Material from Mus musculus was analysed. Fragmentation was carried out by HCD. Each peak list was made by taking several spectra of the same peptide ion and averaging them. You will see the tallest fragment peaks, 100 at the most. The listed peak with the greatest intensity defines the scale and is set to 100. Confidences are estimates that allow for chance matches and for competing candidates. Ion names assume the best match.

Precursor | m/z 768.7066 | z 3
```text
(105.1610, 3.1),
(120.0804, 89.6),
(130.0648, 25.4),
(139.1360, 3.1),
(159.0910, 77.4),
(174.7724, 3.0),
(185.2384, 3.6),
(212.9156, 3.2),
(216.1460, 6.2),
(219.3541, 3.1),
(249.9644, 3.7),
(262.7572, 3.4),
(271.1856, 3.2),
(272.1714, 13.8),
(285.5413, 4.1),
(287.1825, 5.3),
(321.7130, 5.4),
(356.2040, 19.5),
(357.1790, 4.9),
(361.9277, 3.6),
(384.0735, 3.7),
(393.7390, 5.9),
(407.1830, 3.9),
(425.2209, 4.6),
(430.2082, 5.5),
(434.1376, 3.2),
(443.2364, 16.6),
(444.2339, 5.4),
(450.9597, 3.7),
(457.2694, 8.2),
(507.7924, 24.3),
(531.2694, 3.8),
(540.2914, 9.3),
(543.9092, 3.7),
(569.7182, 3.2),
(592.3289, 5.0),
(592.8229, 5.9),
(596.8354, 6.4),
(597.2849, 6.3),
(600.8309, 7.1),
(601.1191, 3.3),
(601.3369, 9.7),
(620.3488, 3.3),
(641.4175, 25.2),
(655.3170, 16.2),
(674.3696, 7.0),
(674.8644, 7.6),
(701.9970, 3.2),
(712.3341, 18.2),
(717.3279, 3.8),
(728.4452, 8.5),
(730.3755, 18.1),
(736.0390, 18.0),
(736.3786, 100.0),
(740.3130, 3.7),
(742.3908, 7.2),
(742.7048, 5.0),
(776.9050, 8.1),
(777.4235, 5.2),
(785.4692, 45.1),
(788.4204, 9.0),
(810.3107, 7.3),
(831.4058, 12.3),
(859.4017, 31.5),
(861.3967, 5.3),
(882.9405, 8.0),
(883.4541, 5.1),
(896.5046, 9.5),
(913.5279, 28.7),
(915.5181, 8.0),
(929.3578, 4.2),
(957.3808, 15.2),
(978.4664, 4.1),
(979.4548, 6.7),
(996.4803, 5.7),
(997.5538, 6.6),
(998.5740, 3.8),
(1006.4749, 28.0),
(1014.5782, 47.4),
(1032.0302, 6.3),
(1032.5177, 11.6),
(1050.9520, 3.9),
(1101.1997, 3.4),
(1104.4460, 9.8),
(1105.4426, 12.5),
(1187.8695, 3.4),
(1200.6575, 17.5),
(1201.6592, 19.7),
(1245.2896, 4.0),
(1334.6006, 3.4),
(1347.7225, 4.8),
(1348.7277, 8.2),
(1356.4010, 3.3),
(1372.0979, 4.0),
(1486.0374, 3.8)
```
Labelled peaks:
  272.1714 y(2)
  641.4175 y(4)
  728.4452 y(5)
  785.4692 y(6)
  913.5279 y(7)
  457.2694 y(7)^2
  1014.5782 y(8)
  507.7924 y(8)^2
  1200.6575 y(9)
  600.8309 y(9)^2
  1347.7225 y(10)
  674.3696 y(10)^2
  216.1460 b(1)
  287.1825 b(2)
  810.3107 b(7)
  957.3808 b(8)
  1104.4460 b(9)
  896.5046 y(7)-NH3
  997.5538 y(8)-NH3
  356.2040 b(3)-H3PO4
  443.2364 b(4)-H3PO4
  540.2914 b(5)-H3PO4
  655.3170 b(6)-H3PO4
  712.3341 b(7)-H3PO4
  859.4017 b(8)-H3PO4
  1006.4749 b(9)-H3PO4
  736.0390 parent-H3PO4^3
  120.0804 imm(F)
  159.0910 imm(W)
  444.2339 b(4)-H3PO4 13C
  601.3369 y(9)^2 13C
  674.8644 y(10)^2 13C
  998.5740 y(8)-NH3 13C
  1105.4426 b(9) 13C
  1201.6592 y(9) 13C
Leading candidate: [iTRAQ4plex]-AAS[Phospho]SPDGFFWTQGSPK[iTRAQ4plex]PR
Confidence: 0.60
Other candidates: [iTRAQ4plex]-AASS[Phospho]PDGFFWTQGSPK[iTRAQ4plex]PR, 0.40
The doubt is over which residue is modified.
From protein: Inactive tyrosine-protein kinase PRAG1 (Prag1, Q571I4); Protein's organism: Mus musculus